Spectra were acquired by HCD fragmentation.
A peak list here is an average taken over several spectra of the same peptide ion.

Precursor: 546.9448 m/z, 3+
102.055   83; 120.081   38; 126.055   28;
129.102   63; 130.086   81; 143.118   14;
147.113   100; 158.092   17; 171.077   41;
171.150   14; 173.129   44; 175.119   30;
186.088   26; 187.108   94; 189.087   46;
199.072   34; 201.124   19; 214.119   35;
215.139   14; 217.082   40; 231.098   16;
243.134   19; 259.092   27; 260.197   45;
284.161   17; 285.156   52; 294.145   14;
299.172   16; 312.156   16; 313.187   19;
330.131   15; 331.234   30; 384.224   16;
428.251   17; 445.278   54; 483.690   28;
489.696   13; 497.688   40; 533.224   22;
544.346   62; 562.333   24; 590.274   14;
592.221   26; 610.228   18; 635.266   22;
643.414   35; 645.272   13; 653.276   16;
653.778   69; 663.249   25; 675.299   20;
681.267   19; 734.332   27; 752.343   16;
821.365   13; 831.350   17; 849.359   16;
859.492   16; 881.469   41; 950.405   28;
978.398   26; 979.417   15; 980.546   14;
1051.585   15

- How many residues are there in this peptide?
  It has 15 residues.

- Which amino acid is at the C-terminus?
  Lysine, K.

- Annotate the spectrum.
  147.113 y1 | 260.197 y2 | 331.234 y3 | 445.278 y4 | 544.346 y5 | 643.414 y6 | 881.469 y8 | 980.546 y9 | 1051.585 y10 | 217.082 b2 | 129.102 y1-H2O | 130.086 y1-NH3 | 428.251 y4-NH3 | 199.072 b2-H2O | 312.156 b3-H2O | 978.398 b9-H2O | 102.055 a1 | 189.087 a2 | 285.156 int(VNA) | 299.172 int(NAL) | 313.187 int(VVN) | 330.131 int(EEA) | 384.224 int(VVNA) | 979.417 b9-H2O 13C

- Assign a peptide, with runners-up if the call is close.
  ESIEEAVSEVVNALK, carrying a sodium ion in place of a proton (+21.982 Da) at an undetermined site
Probability correct: 0.99

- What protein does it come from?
  Energy-dependent translational throttle protein EttA (ettA, P0A9W3), residues 88 to 102.